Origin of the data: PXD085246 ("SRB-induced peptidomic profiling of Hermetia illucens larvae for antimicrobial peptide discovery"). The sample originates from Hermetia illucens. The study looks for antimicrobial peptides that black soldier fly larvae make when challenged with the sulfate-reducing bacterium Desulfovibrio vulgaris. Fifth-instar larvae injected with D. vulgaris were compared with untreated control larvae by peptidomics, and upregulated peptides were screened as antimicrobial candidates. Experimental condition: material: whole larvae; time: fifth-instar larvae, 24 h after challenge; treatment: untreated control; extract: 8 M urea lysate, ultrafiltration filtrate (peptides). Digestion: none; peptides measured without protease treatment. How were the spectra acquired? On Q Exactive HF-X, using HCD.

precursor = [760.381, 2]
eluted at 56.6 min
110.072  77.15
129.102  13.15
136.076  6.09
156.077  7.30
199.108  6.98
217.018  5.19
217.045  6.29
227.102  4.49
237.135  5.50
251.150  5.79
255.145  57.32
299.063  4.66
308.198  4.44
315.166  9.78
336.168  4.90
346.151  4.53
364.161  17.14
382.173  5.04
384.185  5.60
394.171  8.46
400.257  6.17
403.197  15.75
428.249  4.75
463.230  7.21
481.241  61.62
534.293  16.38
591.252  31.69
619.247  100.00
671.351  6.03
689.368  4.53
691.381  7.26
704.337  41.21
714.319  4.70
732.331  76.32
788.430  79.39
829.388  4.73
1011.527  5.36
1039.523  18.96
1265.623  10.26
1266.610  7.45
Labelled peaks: 255.145 -> y2 +HV, 384.185 -> y3 +E, 481.241 -> y4 +P, 691.381 -> y6 +PI, 788.430 -> y7 +P, 619.247 -> b6, 732.331 -> b7 +I, 829.388 -> b8 +P, 1039.523 -> b10 +PI, 1265.623 -> b12 +PE, 237.135 -> y2-H2O, 463.230 -> y4-H2O, 714.319 -> b7-H2O, 591.252 -> a6, 704.337 -> a7, 1011.527 -> a10, 199.108 -> int(PT), 227.102 -> int(PE), 251.150 -> int(HI), 308.198 -> int(IPP), 346.151 -> int(PEH-H2O), 364.161 -> int(PEH), 534.293 -> int(PPIPE), 671.351 -> int(PPIPEH), 110.072 -> immonium H
Interpretation: [Gln->pyro-Glu]-QPTGDHIPPIPEHV (confidence 90%)
Chemical formula: C69H102N18O21 | Calculated monoisotopic mass: 1518.7467 Da | Intensity explained: 86% | Cleavages seen: 6 of 13 | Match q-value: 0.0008 | Precursor neutral mass: 1518.747 Da | Stretches of unproven order: Q1-H6, P9-I10, H13-V14